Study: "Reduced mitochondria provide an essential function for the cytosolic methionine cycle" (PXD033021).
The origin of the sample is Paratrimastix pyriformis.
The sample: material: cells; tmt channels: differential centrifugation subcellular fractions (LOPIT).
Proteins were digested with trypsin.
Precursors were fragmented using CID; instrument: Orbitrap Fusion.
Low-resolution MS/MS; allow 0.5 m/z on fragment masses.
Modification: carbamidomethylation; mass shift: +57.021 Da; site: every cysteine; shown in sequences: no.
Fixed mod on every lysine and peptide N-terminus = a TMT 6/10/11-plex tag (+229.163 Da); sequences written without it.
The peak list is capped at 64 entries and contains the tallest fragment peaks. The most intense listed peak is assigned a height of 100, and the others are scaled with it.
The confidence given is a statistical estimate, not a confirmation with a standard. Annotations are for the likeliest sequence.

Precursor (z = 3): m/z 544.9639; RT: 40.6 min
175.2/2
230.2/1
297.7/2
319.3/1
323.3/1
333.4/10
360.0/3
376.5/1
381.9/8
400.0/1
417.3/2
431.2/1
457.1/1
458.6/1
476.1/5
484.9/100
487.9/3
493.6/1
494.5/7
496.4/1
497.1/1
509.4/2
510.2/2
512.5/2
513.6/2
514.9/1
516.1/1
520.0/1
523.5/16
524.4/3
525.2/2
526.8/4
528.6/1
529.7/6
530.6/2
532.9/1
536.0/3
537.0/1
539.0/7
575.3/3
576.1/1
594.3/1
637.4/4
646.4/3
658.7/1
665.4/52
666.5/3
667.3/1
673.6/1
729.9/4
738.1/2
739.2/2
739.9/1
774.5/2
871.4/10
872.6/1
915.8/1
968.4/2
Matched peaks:
m/z 175.2: y1 +R
m/z 360.0: y3 +GQ
m/z 575.3: y5 +SQ
m/z 646.4: y6 +A
m/z 774.5: y8 +GA
m/z 871.4: y9 +P
m/z 484.9: y10++ +P
m/z 297.7: b4++
m/z 665.4: b5 +A
m/z 333.4: b5++
m/z 381.9: b6++ +P
m/z 494.5: b9++ +PGA
m/z 529.7: b10++ +A
m/z 729.9: b14++
m/z 509.4: a3
m/z 666.5: b5 isotope
m/z 872.6: y9 isotope
Peptide call: HGLGAPPGAASQGQR
Est. probability: 99%
Next best: n/a
Formula: C66[13C]4H114N23[15N]O21; Monoisotopic mass: 1631.8695 Da; Error: +0.2 ppm; Bonds covered: 8 of 14